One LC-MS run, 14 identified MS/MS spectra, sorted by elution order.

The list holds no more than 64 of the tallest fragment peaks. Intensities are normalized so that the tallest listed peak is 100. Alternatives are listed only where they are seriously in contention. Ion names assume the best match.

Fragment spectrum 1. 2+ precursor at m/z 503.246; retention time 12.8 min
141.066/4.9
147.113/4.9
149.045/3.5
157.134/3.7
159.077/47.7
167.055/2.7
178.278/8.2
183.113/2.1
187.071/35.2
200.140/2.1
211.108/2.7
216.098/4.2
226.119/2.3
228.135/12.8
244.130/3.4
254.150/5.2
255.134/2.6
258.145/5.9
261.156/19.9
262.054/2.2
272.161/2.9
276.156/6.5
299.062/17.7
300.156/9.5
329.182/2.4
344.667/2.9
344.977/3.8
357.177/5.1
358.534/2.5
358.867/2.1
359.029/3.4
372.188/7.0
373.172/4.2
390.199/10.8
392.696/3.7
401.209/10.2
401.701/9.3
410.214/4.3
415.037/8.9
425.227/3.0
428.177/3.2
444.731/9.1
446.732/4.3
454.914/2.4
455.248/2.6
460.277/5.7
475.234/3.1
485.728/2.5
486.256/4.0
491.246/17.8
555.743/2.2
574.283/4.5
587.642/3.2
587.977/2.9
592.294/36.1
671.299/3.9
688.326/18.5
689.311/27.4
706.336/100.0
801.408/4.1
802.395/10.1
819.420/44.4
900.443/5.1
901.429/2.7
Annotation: 147.113 [y1]; 159.077 [a2]; 187.071 [b2]; 200.140 [LN-CO internal]; 216.098 [NT internal]; 228.135 [LN internal]; 244.130 [y2-NH3]; 261.156 [y2]; 272.161 [a3]; 300.156 [b3]; 329.182 [LNT internal]; 344.667 [y6-H2O^2+]; 372.188 [y3-H2O]; 373.172 [y3-NH3]; 390.199 [y3]; 401.209 [y7-H2O^2+]; 401.701 [y7-NH3^2+]; 410.214 [y7^2+]; 491.246 [y4]; 574.283 [y5-H2O]; 592.294 [y5]; 688.326 [y6-H2O]; 689.311 [y6-NH3]; 706.336 [y6]; 801.408 [y7-H2O]; 802.395 [y7-NH3]; 819.420 [y7]
Suggested sequence: DALNTTENK
Match confidence: very strong
Modifications: none | Taxon: Homo sapiens

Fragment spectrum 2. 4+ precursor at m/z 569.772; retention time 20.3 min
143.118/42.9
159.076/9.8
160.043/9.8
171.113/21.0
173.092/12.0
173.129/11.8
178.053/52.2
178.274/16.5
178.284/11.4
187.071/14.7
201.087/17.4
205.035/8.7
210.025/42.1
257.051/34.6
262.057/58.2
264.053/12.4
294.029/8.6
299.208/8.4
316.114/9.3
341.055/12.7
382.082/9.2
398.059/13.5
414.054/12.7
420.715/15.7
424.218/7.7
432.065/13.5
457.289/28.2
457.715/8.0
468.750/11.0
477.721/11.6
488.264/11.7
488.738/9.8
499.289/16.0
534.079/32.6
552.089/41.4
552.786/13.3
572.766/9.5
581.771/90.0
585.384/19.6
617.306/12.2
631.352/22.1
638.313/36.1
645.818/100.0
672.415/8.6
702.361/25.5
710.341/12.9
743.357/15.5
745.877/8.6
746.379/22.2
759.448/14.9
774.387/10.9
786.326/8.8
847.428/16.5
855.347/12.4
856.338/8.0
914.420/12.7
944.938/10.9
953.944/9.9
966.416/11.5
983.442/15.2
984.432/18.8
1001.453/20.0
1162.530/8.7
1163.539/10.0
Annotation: 299.208 [b3]; 316.114 [GEE internal]; 424.218 [y8^2+]; 457.289 [y4]; 457.715 [b9^2+]; 488.738 [y9^2+]; 499.289 [b5]; 572.766 [y11-H2O^2+]; 581.771 [y11^2+]; 631.352 [y6]; 638.313 [y12^2+]; 710.341 [y14^2+]; 743.357 [b7]; 746.379 [y7]; 847.428 [y8]; 914.420 [b9]; 983.442 [b10-H2O]; 984.432 [b10-NH3]; 1001.453 [b10]; 1162.530 [y11]; 1163.539 [y11 isotope]
Suggested sequence: KAVAEEDNGSIGEETDSSPGRK
Match confidence: very strong
Modifications: none | Taxon: Homo sapiens

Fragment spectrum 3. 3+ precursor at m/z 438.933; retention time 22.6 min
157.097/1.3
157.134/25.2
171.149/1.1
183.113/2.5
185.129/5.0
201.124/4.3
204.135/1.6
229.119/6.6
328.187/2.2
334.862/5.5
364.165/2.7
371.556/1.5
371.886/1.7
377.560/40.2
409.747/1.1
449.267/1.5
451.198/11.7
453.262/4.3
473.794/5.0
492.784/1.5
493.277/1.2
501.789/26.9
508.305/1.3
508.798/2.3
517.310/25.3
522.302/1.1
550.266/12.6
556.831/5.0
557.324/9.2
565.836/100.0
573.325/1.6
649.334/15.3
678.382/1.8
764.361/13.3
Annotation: 157.134 [a2]; 185.129 [b2]; 377.560 [y10^3+]; 473.794 [y8^2+]; 508.305 [y9-H2O^2+]; 508.798 [y9-NH3^2+]; 517.310 [y9^2+]; 556.831 [y10-H2O^2+]; 557.324 [y10-NH3^2+]; 565.836 [y10^2+]
Suggested sequence: AIPSSVRITRSK
Match confidence: strong
Modifications: none | Taxon: Homo sapiens
Likely also present: LDVVSC(+57.02)GK, charge 2, m/z 439.23; its peaks: 204.135 [y2]; 229.119 [b2]; 328.187 [b3]; 364.165 [y3]; 451.198 [y4]; 550.266 [y5]; 649.334 [y6]; 764.361 [y7]

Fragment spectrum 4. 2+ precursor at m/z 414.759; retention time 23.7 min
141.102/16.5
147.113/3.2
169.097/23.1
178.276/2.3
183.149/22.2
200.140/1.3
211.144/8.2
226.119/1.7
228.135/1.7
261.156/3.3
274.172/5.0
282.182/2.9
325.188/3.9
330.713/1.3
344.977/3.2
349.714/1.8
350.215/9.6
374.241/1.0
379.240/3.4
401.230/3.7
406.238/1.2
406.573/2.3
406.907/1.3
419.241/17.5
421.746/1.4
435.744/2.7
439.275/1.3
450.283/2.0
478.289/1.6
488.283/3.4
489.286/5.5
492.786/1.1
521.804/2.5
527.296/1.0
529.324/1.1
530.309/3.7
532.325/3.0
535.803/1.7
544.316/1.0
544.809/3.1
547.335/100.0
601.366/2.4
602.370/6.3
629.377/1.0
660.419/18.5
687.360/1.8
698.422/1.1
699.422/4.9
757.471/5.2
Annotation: 141.102 [a2]; 147.113 [y1]; 169.097 [b2]; 183.149 [PI-CO internal]; 211.144 [PI internal]; 274.172 [y4^2+]; 282.182 [b3]; 330.713 [y5^2+]; 401.230 [PFR internal]; 450.283 [y3]; 529.324 [y4-H2O]; 530.309 [y4-NH3]; 547.335 [y4]; 660.419 [y5]; 757.471 [y6]
Suggested sequence: APIPFRK
Match confidence: very strong
Modifications: none
Likely also present: GAPLNINK, charge 2, m/z 413.74; its peaks: 226.119 [b3]; 261.156 [y2]; 374.241 [y3]; 488.283 [y4]; 601.366 [y5]; 698.422 [y6]

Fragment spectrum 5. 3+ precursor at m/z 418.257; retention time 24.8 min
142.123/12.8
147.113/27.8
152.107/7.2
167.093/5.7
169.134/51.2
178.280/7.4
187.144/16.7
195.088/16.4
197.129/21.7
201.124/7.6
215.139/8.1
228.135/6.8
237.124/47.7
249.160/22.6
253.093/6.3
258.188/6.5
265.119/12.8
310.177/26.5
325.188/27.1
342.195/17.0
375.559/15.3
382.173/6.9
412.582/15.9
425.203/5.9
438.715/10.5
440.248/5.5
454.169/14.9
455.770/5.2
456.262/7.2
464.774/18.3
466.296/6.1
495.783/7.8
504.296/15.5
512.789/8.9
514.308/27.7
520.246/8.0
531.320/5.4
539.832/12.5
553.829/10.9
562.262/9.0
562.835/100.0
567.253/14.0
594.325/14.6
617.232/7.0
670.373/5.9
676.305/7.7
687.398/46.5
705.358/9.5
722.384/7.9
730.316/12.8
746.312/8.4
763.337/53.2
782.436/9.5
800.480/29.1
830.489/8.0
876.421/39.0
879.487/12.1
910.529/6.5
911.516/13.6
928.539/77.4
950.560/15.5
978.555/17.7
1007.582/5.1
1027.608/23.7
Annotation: 147.113 [y1]; 325.188 [PVQ internal]; 375.559 [y10^3+]; 412.582 [prec-NH3^3+]; 456.262 [y8-NH3^2+]; 464.774 [y8^2+]; 495.783 [b9-NH3^2+]; 504.296 [b9^2+]; 514.308 [y9^2+]; 553.829 [b10^2+]; 562.835 [y10^2+]; 670.373 [y6-NH3]; 687.398 [y6]; 800.480 [y7]; 911.516 [y8-NH3]; 928.539 [y8]; 1007.582 [b9]; 1027.608 [y9]
Suggested sequence: KPVQLPRGMVK
Match confidence: very strong
Modifications: none
Likely also present: LTYLSNHDYK, charge 3, m/z 418.54; its peaks: 215.139 [b2]; 310.177 [y2]; 425.203 [y3]; 562.262 [y4]; 676.305 [y5]; 763.337 [y6]; 876.421 [y7]

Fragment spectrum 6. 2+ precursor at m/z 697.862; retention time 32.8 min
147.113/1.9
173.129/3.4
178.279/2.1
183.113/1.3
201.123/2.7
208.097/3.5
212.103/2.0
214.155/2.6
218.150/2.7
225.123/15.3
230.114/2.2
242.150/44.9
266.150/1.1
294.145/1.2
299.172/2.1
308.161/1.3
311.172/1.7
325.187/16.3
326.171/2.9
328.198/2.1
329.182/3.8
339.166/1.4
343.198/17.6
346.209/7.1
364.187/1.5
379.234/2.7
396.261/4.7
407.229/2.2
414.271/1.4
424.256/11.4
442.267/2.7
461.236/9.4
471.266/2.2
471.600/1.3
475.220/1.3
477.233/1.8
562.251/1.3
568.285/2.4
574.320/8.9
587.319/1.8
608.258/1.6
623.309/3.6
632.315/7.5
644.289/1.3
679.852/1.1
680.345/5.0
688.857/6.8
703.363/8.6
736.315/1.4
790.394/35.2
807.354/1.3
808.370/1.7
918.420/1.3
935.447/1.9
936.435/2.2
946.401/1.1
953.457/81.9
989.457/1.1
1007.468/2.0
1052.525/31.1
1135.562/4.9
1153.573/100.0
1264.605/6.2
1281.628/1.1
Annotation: 147.113 [y1]; 201.123 [y2-NH3]; 212.103 [QT-H2O internal]; 214.155 [a2]; 218.150 [y2]; 225.123 [b2-NH3]; 230.114 [QT internal]; 242.150 [b2]; 325.187 [b3-H2O]; 326.171 [b3-NH3]; 328.198 [y3-H2O]; 329.182 [y3-NH3]; 343.198 [b3]; 346.209 [y3]; 364.187 [TVY internal]; 414.271 [a4]; 424.256 [b4-H2O]; 442.267 [b4]; 461.236 [y4]; 477.233 [y8^2+]; 568.285 [y10-H2O^2+]; 574.320 [y5]; 587.319 [b5-H2O]; 632.315 [y11-H2O^2+]; 688.857 [prec-H2O^2+]; 703.363 [y6]; 790.394 [y7]; 935.447 [y8-H2O]; 936.435 [y8-NH3]; 953.457 [y8]; 1052.525 [y9]; 1135.562 [y10-H2O]; 1153.573 [y10]; 1264.605 [y11-NH3]; 1281.628 [y11]
Suggested sequence: LQTVYSELDQAK
Match confidence: very strong
Modifications: none | Taxon: Homo sapiens

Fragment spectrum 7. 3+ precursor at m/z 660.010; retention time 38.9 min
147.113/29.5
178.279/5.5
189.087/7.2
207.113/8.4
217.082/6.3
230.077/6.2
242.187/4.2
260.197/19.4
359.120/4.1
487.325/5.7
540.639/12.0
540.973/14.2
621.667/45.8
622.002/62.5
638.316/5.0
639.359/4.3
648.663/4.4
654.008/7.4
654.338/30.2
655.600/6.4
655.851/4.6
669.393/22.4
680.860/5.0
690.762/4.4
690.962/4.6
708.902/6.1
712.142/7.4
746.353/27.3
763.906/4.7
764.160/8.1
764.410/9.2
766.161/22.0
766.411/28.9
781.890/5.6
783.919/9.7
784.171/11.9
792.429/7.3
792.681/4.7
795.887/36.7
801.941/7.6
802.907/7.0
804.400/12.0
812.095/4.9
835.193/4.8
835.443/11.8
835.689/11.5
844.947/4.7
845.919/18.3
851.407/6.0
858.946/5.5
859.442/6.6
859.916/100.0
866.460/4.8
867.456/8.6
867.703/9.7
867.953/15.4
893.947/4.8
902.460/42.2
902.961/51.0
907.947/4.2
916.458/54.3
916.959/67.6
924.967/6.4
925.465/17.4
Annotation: 147.113 [y1]; 230.077 [b2]; 242.187 [y2-H2O]; 260.197 [y2]; 359.120 [b3]; 487.325 [y4]; 540.639 [y13^3+]; 540.973 [y13^3+ isotope]; 621.667 [y15^3+]; 622.002 [y15^3+ isotope]; 638.316 [b10^2+]; 639.359 [y11^2+]; 654.008 [prec-H2O^3+]; 654.338 [prec-NH3^3+]; 708.902 [y12-NH3^2+]; 746.353 [b12^2+]; 795.887 [b13^2+]; 801.941 [y13-NH3^2+]; 851.407 [b14-NH3^2+]; 859.916 [b14^2+]; 866.460 [y14-NH3^2+]; 907.947 [b15-NH3^2+]; 916.458 [b15^2+]; 916.959 [b15^2+ isotope]
Suggested sequence: DNEWRLSFARSEVQLK
Match confidence: very strong
Modifications: none

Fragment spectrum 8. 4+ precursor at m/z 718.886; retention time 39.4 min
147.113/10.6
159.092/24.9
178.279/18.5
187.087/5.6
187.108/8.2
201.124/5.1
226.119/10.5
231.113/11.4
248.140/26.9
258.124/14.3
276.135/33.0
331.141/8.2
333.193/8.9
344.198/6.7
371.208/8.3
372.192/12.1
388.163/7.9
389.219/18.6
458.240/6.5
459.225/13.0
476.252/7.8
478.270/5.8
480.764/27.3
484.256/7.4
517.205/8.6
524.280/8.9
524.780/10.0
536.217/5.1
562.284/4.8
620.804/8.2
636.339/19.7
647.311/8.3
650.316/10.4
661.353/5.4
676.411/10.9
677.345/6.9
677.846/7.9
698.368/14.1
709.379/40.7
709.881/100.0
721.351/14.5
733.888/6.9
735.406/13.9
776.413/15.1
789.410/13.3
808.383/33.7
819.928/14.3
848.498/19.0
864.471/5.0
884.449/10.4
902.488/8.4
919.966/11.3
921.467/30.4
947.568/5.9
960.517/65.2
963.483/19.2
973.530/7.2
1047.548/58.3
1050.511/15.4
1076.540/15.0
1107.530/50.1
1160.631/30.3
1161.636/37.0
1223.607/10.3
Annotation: 147.113 [y1]; 159.092 [W immonium]; 661.353 [b14^2+]; 698.368 [y12^2+]; 709.379 [y5]; 776.413 [y14^2+]; 819.928 [y15^2+]; 848.498 [b9]; 884.449 [y16^2+]; 919.966 [y17^2+]; 947.568 [b10]; 963.483 [y18^2+]
Suggested sequence: HIVIISGAGVSAESGVPTFRGAGGYWRK
Match confidence: strong
Modifications: none | Taxon: Homo sapiens

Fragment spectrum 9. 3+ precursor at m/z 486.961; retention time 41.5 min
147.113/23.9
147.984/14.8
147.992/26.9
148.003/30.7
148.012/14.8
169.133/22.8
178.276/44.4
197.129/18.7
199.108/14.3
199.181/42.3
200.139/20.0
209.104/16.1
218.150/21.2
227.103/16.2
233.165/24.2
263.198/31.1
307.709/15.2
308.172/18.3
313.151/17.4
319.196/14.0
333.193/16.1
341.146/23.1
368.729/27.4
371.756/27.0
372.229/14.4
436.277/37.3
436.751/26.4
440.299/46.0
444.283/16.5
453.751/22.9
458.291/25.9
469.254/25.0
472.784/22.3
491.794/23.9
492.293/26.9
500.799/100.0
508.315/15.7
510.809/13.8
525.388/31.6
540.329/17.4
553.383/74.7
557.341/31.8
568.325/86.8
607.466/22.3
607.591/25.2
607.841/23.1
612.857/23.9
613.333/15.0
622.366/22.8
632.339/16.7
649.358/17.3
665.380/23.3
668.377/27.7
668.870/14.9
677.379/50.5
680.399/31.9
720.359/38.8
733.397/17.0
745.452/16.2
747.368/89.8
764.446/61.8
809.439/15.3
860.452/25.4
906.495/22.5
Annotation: 147.113 [y1]; 440.299 [b4]; 453.751 [y8^2+]; 508.315 [y4]; 525.388 [a5]; 553.383 [b5]; 680.399 [y6]; 809.439 [y7]; 906.495 [y8]
Suggested sequence: IRGIIPETATLFK
Match confidence: strong
Modifications: none

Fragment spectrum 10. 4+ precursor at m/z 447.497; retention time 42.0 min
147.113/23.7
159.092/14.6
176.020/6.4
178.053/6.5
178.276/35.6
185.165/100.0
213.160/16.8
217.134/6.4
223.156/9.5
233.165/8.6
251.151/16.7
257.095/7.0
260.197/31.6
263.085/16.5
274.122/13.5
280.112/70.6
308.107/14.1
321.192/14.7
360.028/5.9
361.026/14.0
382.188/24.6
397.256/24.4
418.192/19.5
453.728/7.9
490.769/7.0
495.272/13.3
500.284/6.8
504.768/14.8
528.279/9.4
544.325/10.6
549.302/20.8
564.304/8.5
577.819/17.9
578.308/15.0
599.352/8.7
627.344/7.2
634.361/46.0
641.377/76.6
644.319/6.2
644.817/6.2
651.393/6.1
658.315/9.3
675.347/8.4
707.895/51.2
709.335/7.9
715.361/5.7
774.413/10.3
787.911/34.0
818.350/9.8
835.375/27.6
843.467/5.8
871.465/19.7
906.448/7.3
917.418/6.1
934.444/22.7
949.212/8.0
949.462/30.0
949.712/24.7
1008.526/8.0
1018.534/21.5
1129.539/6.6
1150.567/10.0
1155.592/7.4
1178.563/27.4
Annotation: 147.113 [y1]; 185.165 [a2]; 213.160 [b2]; 260.197 [y2]; 321.192 [y5^2+]; 382.188 [PFH internal]; 397.256 [y3]; 495.272 [PFHL internal]; 528.279 [IERE internal]; 544.325 [y4]; 577.819 [y9^2+]; 634.361 [y10^2+]; 641.377 [y5]; 707.895 [y11^2+]; 787.911 [y12^2+]
Suggested sequence: VIC(+57.02)FIEREVPFHLK
Match confidence: very strong
Modifications: carbamidomethylation on C3

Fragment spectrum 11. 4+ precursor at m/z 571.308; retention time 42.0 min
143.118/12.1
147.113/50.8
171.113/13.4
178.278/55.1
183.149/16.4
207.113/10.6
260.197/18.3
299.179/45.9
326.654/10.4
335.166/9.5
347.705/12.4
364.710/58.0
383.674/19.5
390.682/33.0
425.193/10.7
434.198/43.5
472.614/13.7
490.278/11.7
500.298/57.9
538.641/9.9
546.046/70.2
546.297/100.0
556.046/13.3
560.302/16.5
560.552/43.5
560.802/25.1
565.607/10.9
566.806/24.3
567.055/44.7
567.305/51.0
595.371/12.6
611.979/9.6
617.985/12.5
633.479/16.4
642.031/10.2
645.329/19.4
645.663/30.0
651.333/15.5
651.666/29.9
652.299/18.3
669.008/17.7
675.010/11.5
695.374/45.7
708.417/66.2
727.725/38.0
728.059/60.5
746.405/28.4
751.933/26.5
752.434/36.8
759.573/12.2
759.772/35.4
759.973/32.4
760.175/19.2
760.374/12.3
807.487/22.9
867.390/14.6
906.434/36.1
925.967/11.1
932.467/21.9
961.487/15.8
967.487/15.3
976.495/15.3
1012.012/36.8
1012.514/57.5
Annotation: 147.113 [y1]; 171.113 [a2]; 260.197 [y2]; 326.654 [b5^2+]; 390.682 [b6^2+]; 425.193 [b7-H2O^2+]; 434.198 [b7^2+]; 472.614 [y12^3+]; 546.046 [y18^4+]; 546.297 [y18^4+ isotope]; 566.806 [prec-H2O^4+]; 567.055 [prec-NH3^4+]; 567.305 [prec-NH3^4+ isotope]; 595.371 [y10^2+]; 642.031 [y16^3+]; 651.333 [b16^3+]; 651.666 [b16^3+ isotope]; 652.299 [b5]; 675.010 [b17^3+]; 695.374 [y17^3+]; 708.417 [y12^2+]; 727.725 [y18^3+]; 728.059 [y18^3+ isotope]; 751.933 [y13^2+]; 752.434 [y13^2+ isotope]; 867.390 [b7]; 925.967 [b15^2+]; 967.487 [b16-H2O^2+]; 976.495 [b16^2+]; 1012.012 [b17^2+]; 1012.514 [b17^2+ isotope]
Suggested sequence: TPC(+57.02)RHQSPEIVREFLTALK
Match confidence: very strong
Modifications: carbamidomethylation on C3 | Taxon: Homo sapiens

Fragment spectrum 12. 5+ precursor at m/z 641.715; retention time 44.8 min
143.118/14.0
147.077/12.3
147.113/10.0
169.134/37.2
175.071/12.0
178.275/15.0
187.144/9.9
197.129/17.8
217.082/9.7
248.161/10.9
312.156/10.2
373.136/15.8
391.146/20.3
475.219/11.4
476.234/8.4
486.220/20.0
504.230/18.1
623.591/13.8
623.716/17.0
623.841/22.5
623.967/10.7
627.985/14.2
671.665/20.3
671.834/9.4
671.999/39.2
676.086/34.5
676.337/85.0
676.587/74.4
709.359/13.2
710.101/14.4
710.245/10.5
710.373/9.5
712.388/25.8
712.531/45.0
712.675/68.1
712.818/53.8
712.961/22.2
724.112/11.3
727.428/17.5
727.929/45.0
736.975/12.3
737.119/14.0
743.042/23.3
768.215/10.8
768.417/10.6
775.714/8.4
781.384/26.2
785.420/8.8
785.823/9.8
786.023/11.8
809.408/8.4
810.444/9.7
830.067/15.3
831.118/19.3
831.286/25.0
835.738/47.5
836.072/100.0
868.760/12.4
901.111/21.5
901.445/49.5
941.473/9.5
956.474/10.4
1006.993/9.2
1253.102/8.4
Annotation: 147.077 [a2]; 147.113 [y1]; 175.071 [b2]; 248.161 [y2]; 373.136 [b4-H2O]; 391.146 [b4]; 475.219 [PVYD internal]; 476.234 [a5]; 486.220 [b5-H2O]; 504.230 [b5]; 627.985 [y15^3+]; 671.665 [y16^3+]; 671.999 [y16^3+ isotope]; 709.359 [y17^3+]; 743.042 [y18^3+]; 781.384 [y19^3+]; 835.738 [y20^3+]; 836.072 [y20^3+ isotope]; 868.760 [y21^3+]; 901.111 [y22^3+]; 901.445 [y22^3+ isotope]; 941.473 [y15^2+]; 1006.993 [y16^2+]; 1253.102 [y20^2+]
Suggested sequence: SSDTLPVYDTLMFC(+57.02)ASRNTDRIHIYTK
Match confidence: strong
Modifications: carbamidomethylation on C14 | Taxon: Homo sapiens

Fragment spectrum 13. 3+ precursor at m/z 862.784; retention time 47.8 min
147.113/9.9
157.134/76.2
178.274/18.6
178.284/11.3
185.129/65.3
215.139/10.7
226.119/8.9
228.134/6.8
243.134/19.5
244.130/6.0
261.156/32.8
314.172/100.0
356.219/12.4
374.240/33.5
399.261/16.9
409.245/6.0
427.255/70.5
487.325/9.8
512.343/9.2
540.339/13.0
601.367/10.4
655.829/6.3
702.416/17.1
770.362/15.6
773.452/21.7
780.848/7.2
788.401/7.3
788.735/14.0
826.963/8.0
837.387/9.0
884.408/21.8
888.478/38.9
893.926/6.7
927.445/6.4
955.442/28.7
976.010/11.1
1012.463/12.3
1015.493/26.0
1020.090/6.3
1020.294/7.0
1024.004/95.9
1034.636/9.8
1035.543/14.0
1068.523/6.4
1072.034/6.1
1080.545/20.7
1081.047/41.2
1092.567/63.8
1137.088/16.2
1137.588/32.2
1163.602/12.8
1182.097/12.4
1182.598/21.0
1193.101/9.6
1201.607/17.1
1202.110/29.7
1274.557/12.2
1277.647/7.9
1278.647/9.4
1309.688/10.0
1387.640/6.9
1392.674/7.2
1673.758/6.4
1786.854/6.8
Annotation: 147.113 [y1]; 157.134 [a2]; 185.129 [b2]; 215.139 [LE-CO internal]; 228.134 [NI internal]; 243.134 [LE internal]; 244.130 [y2-NH3]; 261.156 [y2]; 314.172 [b3]; 356.219 [LEI internal]; 374.240 [y3]; 399.261 [a4]; 409.245 [b4-H2O]; 427.255 [b4]; 487.325 [y4]; 512.343 [a5]; 540.339 [b5]; 601.367 [y5]; 702.416 [y6]; 770.362 [PRQLC(+57.02)D internal]; 773.452 [y7]; 888.478 [y8]; 1015.493 [y18-NH3^2+]; 1024.004 [y18^2+]; 1034.636 [b9]; 1035.543 [y9]; 1072.034 [y19-NH3^2+]; 1080.545 [y19^2+]; 1081.047 [y19^2+ isotope]; 1092.567 [y10]; 1137.088 [y20^2+]; 1137.588 [y20^2+ isotope]; 1163.602 [y11]; 1193.101 [y21-NH3^2+]; 1201.607 [y21^2+]; 1202.110 [y21^2+ isotope]; 1277.647 [y12]; 1278.647 [y12 isotope]; 1309.688 [b11]; 1392.674 [y13]
Suggested sequence: ALEIIPRQLC(+57.02)DNAGFDATNILNK
Match confidence: very strong
Modifications: carbamidomethylation on C10

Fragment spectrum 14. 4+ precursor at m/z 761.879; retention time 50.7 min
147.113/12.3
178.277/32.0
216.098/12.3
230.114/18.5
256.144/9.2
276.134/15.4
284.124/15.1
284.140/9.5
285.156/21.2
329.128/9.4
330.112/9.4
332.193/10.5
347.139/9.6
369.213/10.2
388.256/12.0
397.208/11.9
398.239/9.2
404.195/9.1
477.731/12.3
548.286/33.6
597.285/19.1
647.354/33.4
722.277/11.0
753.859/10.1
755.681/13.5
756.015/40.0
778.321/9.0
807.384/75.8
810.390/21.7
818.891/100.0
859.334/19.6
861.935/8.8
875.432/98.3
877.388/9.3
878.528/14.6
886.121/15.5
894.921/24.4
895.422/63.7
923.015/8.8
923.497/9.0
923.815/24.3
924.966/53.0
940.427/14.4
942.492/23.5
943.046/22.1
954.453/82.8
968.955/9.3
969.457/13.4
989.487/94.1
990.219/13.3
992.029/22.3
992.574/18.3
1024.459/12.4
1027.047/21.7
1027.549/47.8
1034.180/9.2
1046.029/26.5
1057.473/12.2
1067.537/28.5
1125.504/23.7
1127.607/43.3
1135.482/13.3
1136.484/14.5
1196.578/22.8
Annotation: 147.113 [y1]; 388.256 [y4]; 404.195 [y7^2+]; 477.731 [y8^2+]; 548.286 [y5]; 647.354 [y6]; 807.384 [y7]; 810.390 [b7]; 818.891 [b14^2+]; 875.432 [b15^2+]; 924.966 [b16^2+]; 954.453 [y8]; 989.487 [b17^2+]; 1046.029 [b18^2+]; 1067.537 [y9]; 1196.578 [y10]
Suggested sequence: MTVNNLHPRVTEEDIVELFC(+57.02)VC(+57.02)GALK
Match confidence: strong
Other possibilities: MTNVNLHPRVTEEDIVELFC(+57.02)VC(+57.02)GALK - very weak
The peaks leave doubt about the order of one residue pair.
Modifications: carbamidomethylation on C20 and carbamidomethylation on C22
Likely also present: QSMFPWSGLIYIHC(+57.02)DDGQK, charge 3, m/z 761.35; its peaks: 216.098 [b2]; 332.193 [y3]; 347.139 [b3]; 722.277 [y6]; 859.334 [y7]; 1135.482 [y9]

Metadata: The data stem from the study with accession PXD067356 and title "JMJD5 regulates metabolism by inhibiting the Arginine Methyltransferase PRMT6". The study's record names Homo sapiens and Mus musculus. The study asks how the dioxygenase JMJD5 acts on its targets and identifies arginine hydroxylation of ISY1, which then inhibits PRMT6. These runs analyse ISY1 in the presence of wild-type or catalytically dead JMJD5, in triplicate, presumably to detect the JMJD5-dependent hydroxylation. Conditions of this sample: genotype: JMJD5 wild type. The proteins had been digested by trypsin. Acquisition: HCD on Orbitrap Fusion Lumos.